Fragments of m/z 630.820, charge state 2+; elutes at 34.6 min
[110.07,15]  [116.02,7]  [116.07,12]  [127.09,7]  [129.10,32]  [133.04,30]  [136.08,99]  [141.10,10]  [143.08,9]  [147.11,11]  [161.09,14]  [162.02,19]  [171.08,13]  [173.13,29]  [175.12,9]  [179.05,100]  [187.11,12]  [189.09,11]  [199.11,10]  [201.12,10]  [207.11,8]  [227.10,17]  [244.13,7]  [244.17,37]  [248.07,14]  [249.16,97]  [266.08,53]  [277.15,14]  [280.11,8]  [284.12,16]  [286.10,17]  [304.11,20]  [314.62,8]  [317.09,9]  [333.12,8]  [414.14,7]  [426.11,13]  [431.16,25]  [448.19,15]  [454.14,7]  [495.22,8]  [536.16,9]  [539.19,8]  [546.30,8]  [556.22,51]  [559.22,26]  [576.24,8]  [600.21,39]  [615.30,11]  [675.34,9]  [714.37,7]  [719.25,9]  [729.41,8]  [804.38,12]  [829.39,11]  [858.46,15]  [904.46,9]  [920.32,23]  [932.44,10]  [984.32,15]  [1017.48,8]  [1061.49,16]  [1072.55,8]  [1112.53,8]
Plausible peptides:
  STDVEEDKIPK	high, 85%
PTMs: none
Backbone bonds with an ion: 6 of 10
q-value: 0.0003
From protein: S-arrestin (SAG, P08168)
Protein's organism: Bos taurus
Order taken from the database: S1-T2, E6-I9
Peak assignments: 129.10 y1-H2O+, 147.11 y1+, 161.09 a2+, 171.08 b2-H2O+, 189.09 b2+, 244.17 y2+, 286.10 b3-H2O+, 304.11 b3+, 729.41 y6+, 858.46 y7+, 1017.48 b9+, 1072.55 y9+

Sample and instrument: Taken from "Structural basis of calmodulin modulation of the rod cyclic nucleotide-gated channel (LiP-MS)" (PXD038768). Source organism: Bos taurus. Recorded for this sample: material: rod outer segment membranes. The peptides come from proteins digested with trypsin. MS2 spectra: HCD, acquired on Orbitrap Exploris 480.